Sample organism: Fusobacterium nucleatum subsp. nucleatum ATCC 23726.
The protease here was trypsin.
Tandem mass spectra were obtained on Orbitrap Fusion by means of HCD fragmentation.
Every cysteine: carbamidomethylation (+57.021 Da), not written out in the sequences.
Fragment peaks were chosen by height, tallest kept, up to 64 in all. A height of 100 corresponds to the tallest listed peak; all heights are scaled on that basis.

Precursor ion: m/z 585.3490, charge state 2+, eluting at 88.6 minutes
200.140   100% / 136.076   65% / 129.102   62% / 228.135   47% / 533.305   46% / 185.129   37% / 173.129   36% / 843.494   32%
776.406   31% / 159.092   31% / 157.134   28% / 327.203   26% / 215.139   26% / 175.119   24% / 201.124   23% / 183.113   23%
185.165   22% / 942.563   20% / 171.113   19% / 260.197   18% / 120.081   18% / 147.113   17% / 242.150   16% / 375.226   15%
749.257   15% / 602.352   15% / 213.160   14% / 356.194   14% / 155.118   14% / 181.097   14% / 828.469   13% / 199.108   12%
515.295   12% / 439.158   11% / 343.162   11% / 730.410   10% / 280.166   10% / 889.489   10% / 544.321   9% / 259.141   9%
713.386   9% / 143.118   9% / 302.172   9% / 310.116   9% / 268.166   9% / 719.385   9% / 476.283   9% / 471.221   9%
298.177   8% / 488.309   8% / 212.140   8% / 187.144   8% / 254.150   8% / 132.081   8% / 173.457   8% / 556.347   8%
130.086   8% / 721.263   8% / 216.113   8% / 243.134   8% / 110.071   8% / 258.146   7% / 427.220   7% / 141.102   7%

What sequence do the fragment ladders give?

The precursor m/z of 585.3490 at charge 2+ translates to a neutral mass of 1168.683 Da.

y ions, from the C-terminus, starting at water plus a proton (19.018):
y1 147.113: +128.095 = K
y2 260.197: +113.084 = L/I
y3 375.226: +115.029 = D
y4 488.309: +113.083 = L/I
y5 602.352: +114.043 = N
y6 730.410: +128.058 = Q
y7 843.494: +113.084 = L/I
y8 942.563: +99.069 = V
Delta mass, final y ion to intact peptide (MH+): 227.13 = a gap consistent with A + R, or L/I + N, or Q + V

b ladder as read from the N-terminus, with a proton (1.007) as the base:
b2 228.135: +227.128 = a gap consistent with A + R, or L/I + N, or Q + V
b3 327.203: +99.068 = V

These steps get as far as [227.128]VLQNLDLK, leaving the gaps open. L is written for L/I.

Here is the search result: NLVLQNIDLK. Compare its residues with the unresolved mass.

Gap 227.128 -> NL (227.127)
Calculated mass 1168.682 Da; observed 1168.683 Da.

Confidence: near certain
Peak identities:
- 129.102: y1-H2O
- 130.086: y1-NH3
- 147.113: y1
- 200.140: a2
- 228.135: b2
- 260.197: y2
- 327.203: b3
- 343.162: int. NID
- 356.194: int. LQN
- 375.226: y3
- 471.221: int. QNID
- 488.309: y4
- 602.352: y5
- 713.386: y6-NH3
- 730.410: y6
- 843.494: y7
- 942.563: y8
Likely co-fragmented peptide: GDHEM[+15.9949]YLLGWGTVTR, charge 3, m/z 584.28; its peaks: y1 175.119, b3 310.116, b4 439.158, y4 476.283, y5 533.305, y6 719.385, b6 749.257, y7 776.406, y8 889.489